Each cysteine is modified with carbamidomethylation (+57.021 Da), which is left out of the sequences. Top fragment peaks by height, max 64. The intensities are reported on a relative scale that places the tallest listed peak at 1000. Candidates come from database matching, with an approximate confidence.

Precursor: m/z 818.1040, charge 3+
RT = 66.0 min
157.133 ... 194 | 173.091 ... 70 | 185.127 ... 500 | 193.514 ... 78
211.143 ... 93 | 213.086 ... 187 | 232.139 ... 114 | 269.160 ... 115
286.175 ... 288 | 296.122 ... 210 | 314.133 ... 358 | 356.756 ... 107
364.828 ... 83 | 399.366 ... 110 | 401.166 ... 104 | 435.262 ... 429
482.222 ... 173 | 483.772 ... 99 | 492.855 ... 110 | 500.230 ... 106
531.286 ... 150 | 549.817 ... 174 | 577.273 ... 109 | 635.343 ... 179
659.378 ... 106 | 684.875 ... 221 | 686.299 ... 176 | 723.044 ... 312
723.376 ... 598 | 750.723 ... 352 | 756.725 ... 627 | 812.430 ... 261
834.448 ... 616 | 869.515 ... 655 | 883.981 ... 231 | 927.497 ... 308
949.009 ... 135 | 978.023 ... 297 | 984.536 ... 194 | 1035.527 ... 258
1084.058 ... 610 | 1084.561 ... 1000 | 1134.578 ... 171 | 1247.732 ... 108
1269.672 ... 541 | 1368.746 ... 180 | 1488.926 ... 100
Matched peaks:
| m/z | ion |
|---|---|
| 232.139 | y2 +GR |
| 531.286 | y5 +VAE |
| 659.378 | y6 +K |
| 869.515 | y8 +PI |
| 435.262 | y8^2 |
| 984.536 | y9 +D |
| 1269.672 | y12 +GDI |
| 635.343 | y12^2 |
| 1368.746 | y13 +V |
| 684.875 | y13^2 |
| 834.448 | y16^2 +ADL |
| 883.981 | y17^2 +V |
| 927.497 | y18^2 +S |
| 978.023 | y19^2 +T |
| 1035.527 | y20^2 +D |
| 1084.058 | y21^2 +P |
| 723.044 | y21^3 |
| 1134.578 | y22^2 +T |
| 756.725 | y22^3 |
| 185.127 | b2 +LA |
| 286.175 | b3 +T |
| 483.772 | y9-H2O^2 |
| 157.133 | a2 |
| 812.430 | p-NH3^3 |
| 173.091 | int AT |
| 211.143 | int PI |
| 213.086 | int PD |
| 296.122 | int TPD-H2O |
| 314.133 | int TPD |
| 401.166 | int PDTS |
| 500.230 | int PDTSV |
| 723.376 | y21^3 13C |
| 1084.561 | y21^2 13C |
Shortlist:
1. LATPDTSVADLVGDIDPIKVAEGR [0.99]
PTMs: none; Molecular formula: C106H178N28O38; Theoretical neutral mass: 2451.2857 Da; Error: +1.8 ppm; Explained intensity: 84%; Cleavages seen: 14 of 23; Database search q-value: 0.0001; Order not shown by the fragments: L1-A2, A9-L11, G13-I15, P17-I18, V20-E22, G23-R24

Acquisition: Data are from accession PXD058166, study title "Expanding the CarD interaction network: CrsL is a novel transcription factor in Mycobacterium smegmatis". Species sampled: Mycolicibacterium smegmatis. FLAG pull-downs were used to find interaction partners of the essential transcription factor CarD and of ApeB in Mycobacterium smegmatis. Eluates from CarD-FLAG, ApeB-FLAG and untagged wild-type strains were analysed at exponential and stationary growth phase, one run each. Sample conditions: material: cells; genotype: ApeB-FLAG; treatment: anhydrotetracycline induction; dose: 10 ng/mL anhydrotetracycline; time: stationary phase (24 h); medium: Middlebrook 7H9 with 0.2% glycerol and 0.05% Tween 80; extract: anti-FLAG immunoprecipitation eluate. Proteolysis was carried out with trypsin. Setup: Orbitrap Fusion Lumos, HCD.